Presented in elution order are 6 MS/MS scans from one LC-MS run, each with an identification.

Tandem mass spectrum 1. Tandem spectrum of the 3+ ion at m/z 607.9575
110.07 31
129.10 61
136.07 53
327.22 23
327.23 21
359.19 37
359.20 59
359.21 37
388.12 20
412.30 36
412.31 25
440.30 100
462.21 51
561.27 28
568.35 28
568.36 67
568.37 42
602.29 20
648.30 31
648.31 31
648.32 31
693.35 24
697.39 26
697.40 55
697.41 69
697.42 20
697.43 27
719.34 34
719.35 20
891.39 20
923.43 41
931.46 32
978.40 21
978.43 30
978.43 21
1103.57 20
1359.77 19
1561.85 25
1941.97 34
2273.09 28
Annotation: 359.20 = y3 +PDK, 462.21 = y4 +C, 561.27 = y5 +V, 648.30 = y6 +S, 719.34 = y7 +A, 891.39 = y9 +GD, 978.43 = y10 +S, 327.22 = b3 +RGL, 440.30 = b4 +I, 568.36 = b5 +Q, 697.40 = b6 +E, 931.46 = b8 +M[+15.9949]S, 129.10 = y1-H2O, 412.30 = a4
Plausible peptides:
1. RGLIQEM[+15.9949]SGDASVCPDK | 0.99
Elemental formula: C73H124N22O28S2; Calculated mass: 1820.8397 Da; Explained intensity: 45%

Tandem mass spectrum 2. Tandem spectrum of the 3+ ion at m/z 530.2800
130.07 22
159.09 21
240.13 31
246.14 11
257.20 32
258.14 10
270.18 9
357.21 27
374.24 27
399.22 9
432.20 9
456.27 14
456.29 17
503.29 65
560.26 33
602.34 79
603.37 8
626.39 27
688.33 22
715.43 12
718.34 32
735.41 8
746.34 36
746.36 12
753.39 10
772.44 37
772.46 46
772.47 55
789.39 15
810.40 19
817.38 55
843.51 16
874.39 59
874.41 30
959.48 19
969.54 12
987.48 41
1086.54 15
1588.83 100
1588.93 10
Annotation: 246.14 = y2 +VQ, 374.24 = y3 +K, 503.29 = y4 +E, 602.34 = y5 +V, 715.43 = y6 +L, 772.46 = y7 +G, 843.51 = y8 +A, 432.20 = b3 +M[+15.9949]QR, 560.26 = b4 +Q, 746.34 = b5 +W, 817.38 = b6 +A, 874.39 = b7 +G, 987.48 = b8 +L, 1086.54 = b9 +V, 357.21 = y3-NH3, 810.40 = b7-CH4SO, 240.13 = internal EK-H2O, 258.14 = internal EK, 270.18 = internal GLV, 399.22 = internal GLVE, 159.09 = immonium W
Plausible peptides:
1. M[+15.9949]QRQWAGLVEKVQ | 0.99
Elemental formula: C69H113N21O20S; Calculated mass: 1587.8191 Da; Explained intensity: 57%

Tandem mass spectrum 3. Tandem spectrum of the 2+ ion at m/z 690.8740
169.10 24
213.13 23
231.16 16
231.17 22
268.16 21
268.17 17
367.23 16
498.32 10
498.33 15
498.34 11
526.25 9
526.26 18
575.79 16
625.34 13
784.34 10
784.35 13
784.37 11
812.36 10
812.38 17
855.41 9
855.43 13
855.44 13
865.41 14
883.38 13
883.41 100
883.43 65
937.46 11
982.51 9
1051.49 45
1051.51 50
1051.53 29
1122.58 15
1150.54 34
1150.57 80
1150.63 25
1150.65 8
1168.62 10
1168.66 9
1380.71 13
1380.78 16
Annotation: 231.17 = y2 +VI, 498.33 = y5 +PAV, 169.10 = b2 +AP, 784.35 = b8, 883.41 = b9 +V, 1051.51 = b11 +PA, 526.26 = b11^2, 1150.57 = b12 +V, 575.79 = b12^2, 865.41 = b9-H2O, 1122.58 = a12, 367.23 = internal VPAV
Plausible peptides:
1. APKGDEEGVPAVVI | 0.90
Elemental formula: C61H101N15O21; Calculated mass: 1379.7296 Da; Explained intensity: 44%

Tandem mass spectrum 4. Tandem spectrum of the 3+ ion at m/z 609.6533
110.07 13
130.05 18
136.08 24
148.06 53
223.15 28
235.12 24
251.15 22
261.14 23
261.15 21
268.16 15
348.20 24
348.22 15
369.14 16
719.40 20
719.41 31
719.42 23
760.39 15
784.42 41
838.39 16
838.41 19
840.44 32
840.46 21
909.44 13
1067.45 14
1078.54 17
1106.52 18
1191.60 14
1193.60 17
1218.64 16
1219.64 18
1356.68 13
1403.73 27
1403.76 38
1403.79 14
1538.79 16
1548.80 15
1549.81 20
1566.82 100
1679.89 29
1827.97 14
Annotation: 148.06 = y1 +E, 261.15 = y2 +L, 838.41 = y7, 909.44 = y8 +A, 348.20 = b3 +LPH, 1403.73 = b14, 1566.82 = b15 +Y, 1679.89 = b16 +L, 840.44 = b16^2, 130.05 = y1-H2O, 1548.80 = b15-H2O, 223.15 = internal HI-CO, 235.12 = internal PH, 251.15 = internal HI, 110.07 = immonium H, 136.08 = immonium Y, 1549.81 = b15-H2O+i
Plausible peptides:
1. LPHILDTGAAGRNSYLE | 0.90
Elemental formula: C80H127N23O26; Calculated mass: 1825.9323 Da; Explained intensity: 52%

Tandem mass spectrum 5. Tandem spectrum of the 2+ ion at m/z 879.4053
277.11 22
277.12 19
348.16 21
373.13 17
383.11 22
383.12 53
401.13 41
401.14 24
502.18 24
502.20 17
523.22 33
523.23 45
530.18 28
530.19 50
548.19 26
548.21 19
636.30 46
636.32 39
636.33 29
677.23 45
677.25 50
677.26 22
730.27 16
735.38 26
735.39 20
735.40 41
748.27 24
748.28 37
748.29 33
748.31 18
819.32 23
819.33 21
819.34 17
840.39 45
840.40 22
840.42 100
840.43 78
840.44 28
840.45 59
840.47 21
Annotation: 840.42 = y8, 401.13 = b4, 548.19 = b5 +F, 677.25 = b6 +E, 748.28 = b7 +A, 819.32 = b8 +A, 383.12 = b4-H2O, 530.19 = b5-H2O, 730.27 = b7-H2O, 348.16 = internal FEA
Plausible peptides:
1. [-17.0265]-QSDSFEAAVPSNSHIVS | 0.90
Elemental formula: C75H112N20O29; Calculated mass: 1756.7904 Da; Explained intensity: 32%

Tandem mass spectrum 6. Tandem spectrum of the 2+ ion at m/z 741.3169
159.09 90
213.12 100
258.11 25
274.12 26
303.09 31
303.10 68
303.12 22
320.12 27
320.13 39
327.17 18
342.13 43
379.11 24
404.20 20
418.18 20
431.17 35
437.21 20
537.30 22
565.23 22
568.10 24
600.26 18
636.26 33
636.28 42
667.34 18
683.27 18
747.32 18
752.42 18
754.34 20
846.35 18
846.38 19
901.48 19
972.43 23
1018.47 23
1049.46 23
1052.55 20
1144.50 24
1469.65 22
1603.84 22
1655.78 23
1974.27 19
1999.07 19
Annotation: 320.13 = y2 +WD, 565.23 = y5 +TGS, 636.28 = y6 +A, 846.38 = b9, 1018.47 = b11 +AT, 1144.50 = b13-H2O
Plausible peptides:
1. GVTDDGMAVATGSWD | 0.90
Elemental formula: C61H92N16O25S; Calculated mass: 1480.6140 Da; Explained intensity: 15%

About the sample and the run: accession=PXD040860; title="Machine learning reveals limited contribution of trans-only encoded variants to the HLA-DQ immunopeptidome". This one is from Homo sapiens. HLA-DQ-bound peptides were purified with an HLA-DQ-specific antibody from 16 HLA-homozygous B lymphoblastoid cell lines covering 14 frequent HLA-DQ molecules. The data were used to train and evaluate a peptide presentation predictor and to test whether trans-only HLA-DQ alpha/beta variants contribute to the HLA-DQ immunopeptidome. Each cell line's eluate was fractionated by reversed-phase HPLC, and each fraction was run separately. Experimental condition: run type: fraction series; strain: IHW09090; material: HLA-homozygous B lymphoblastoid cells; medium: RPMI with 15% fetal bovine serum and sodium pyruvate; extract: HLA-DQ-bound peptides (SPVL3 antibody affinity eluate); fraction: RP-HPLC fraction 21. The peptides were analyzed without enzymatic digestion. Instrument = TripleTOF 5600.